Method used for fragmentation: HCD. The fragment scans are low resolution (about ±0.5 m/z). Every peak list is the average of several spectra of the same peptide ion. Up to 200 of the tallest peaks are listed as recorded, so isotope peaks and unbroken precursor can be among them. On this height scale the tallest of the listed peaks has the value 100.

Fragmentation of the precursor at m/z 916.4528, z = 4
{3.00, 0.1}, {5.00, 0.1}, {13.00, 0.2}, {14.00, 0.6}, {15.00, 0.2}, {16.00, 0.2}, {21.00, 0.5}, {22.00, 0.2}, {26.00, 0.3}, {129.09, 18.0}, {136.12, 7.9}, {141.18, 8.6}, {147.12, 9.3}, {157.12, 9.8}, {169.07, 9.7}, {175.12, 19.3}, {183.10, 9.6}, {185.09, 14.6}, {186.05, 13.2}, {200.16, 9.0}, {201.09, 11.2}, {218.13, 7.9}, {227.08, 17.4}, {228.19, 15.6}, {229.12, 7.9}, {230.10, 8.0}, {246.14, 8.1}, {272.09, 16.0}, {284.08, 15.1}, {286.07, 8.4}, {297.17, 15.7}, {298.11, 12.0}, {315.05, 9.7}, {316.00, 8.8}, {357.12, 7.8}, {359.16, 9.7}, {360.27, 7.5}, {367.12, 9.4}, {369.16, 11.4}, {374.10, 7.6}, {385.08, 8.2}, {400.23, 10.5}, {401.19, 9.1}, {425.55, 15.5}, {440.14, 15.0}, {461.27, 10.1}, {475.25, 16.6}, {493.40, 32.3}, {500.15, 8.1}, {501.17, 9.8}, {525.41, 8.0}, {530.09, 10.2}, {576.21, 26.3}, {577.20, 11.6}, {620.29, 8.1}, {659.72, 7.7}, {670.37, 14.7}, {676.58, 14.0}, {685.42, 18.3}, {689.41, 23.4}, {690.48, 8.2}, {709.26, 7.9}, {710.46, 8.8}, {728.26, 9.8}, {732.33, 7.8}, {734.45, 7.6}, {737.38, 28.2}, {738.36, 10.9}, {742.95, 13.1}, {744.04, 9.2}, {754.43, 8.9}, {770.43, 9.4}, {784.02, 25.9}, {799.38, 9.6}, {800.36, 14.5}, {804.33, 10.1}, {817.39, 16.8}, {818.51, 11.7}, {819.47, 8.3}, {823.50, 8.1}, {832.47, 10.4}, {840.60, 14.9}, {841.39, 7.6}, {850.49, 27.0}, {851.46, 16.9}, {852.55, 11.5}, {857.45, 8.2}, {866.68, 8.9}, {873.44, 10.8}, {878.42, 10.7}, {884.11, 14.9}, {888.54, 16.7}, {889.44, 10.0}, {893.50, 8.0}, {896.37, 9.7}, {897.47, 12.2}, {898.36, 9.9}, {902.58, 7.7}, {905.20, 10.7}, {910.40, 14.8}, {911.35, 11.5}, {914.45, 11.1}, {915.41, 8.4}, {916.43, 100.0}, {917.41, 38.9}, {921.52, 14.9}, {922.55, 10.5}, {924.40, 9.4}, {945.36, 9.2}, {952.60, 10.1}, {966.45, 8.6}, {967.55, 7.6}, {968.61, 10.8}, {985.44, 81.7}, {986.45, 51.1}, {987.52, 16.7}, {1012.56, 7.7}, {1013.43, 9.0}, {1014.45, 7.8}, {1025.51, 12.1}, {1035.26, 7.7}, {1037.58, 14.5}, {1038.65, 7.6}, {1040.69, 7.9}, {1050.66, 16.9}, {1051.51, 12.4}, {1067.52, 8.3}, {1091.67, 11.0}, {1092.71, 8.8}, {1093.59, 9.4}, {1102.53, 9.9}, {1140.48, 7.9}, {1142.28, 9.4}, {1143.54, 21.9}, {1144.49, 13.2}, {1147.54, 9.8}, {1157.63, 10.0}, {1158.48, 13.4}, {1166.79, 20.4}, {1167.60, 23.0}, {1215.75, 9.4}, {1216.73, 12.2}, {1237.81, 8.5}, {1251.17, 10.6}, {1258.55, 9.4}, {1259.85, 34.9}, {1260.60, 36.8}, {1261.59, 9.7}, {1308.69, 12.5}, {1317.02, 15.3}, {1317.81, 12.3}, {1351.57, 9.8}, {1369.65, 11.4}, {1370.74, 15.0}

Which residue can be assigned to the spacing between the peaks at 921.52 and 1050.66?
Gap: 129.14 | Match: glutamate (E) | Residue mass: 129.04

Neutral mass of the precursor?
Subtract 1.00728 from the m/z and multiply the result by 4: 3661.782 Da.

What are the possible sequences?
RPSVPTVIAETDDNANIANAEDPEGTPAQLTTAQR 99%

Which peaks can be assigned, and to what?
985.44 = y9; 986.45 = y9 isotope; 1260.60 = b24++; 493.40 = y9++; 737.38 = b7; 850.49 = b8; 576.21 = y5; 784.02 = b15++; 689.41 = y6; 1143.54 = y11; 175.12 = y1; 129.09 = a1; 851.46 = b8 isotope; 1050.66 = b10; 817.39 = y7; 888.54 = y8 or b17-H2O++; 475.25 = y4; 440.14 = b4; 921.52 = b9; 800.36 = y7-NH3; 1144.49 = y11 isotope; 1051.51 = b10 isotope; 897.47 = b17++; 1025.51 = b20++; 577.20 = y5 isotope; 369.16 = b7++; 1369.65 = y13; 738.36 = b7 isotope; 922.55 = b9 isotope; 832.47 = b8-H2O; 461.27 = b9++; 157.12 = y1-H2O; 1147.54 = b22++; 799.38 = y7-H2O; 690.48 = y6 isotope; 620.29 = b6-H2O; 357.12 = y3-NH3; 374.10 = y3